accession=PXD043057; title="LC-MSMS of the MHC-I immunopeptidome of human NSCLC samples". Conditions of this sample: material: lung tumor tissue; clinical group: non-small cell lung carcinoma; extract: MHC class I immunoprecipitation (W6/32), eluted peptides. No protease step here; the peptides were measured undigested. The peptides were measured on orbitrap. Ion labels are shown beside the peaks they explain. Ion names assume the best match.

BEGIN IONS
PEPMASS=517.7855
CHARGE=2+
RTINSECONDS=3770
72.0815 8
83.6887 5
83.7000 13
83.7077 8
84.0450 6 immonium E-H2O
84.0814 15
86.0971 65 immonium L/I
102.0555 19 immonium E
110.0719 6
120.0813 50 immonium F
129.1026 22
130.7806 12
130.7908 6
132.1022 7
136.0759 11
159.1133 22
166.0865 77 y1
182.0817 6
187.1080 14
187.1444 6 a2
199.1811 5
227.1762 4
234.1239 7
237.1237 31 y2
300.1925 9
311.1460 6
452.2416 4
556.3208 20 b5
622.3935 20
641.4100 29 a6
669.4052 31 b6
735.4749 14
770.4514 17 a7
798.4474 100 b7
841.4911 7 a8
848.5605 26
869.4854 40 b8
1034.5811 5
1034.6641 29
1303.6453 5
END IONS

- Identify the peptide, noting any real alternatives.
  TLRANIEAF
Conf.: confident
Close rivals: n/a

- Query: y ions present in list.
  y1 and y2.

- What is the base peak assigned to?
  The peak at m/z 798.4474 belongs to b7, i.e. the first 7 residues (TLRANIE), charge 1+.

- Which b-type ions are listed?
  b5, b6, b7 and b8.

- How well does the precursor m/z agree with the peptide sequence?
  Error in ppm: +0.8 (calculated m/z 517.7851).